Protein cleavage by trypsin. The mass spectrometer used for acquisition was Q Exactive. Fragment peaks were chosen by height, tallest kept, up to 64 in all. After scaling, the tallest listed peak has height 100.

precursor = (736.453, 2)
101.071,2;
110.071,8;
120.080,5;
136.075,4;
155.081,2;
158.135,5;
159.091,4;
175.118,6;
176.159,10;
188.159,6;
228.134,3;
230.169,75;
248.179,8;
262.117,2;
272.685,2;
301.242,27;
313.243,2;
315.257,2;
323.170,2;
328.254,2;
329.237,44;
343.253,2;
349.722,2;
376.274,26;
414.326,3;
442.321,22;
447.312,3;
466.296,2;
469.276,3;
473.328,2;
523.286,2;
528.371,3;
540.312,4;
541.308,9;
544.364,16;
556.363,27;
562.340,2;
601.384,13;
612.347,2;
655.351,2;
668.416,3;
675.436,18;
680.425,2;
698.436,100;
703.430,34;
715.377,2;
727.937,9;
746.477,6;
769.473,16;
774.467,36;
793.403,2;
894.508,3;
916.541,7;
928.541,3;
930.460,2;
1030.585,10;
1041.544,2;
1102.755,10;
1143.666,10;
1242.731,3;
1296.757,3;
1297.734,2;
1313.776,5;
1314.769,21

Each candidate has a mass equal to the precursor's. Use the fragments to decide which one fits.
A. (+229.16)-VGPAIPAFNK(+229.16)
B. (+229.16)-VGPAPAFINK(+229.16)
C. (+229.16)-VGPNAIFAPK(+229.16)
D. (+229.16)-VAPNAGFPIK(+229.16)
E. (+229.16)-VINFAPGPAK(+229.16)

Answer E: (+229.16)-VINFAPGPAK(+229.16). Matched b and y ions per candidate: 3 for A, 3 for B, 6 for C, 3 for D and 16 for E.

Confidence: confident, 99%
Peaks accounted for: 120.080 -> imm F; 155.081 -> PG internal; 228.134 -> IN internal; 230.169 -> intact tag; 262.117 -> NF internal; 301.242 -> a1; 323.170 -> APGP internal; 329.237 -> b1; 349.722 -> y5(2+); 376.274 -> y1; 414.326 -> a2; 442.321 -> b2; 447.312 -> y2; 528.371 -> a3; 544.364 -> y3; 556.363 -> b3; 601.384 -> y4; 675.436 -> a4; 698.436 -> y5; 703.430 -> b4; 727.937 -> parent-NH3(2+); 746.477 -> a5; 769.473 -> y6; 774.467 -> b5; 916.541 -> y7; 928.541 -> b7; 1030.585 -> y8; 1143.666 -> y9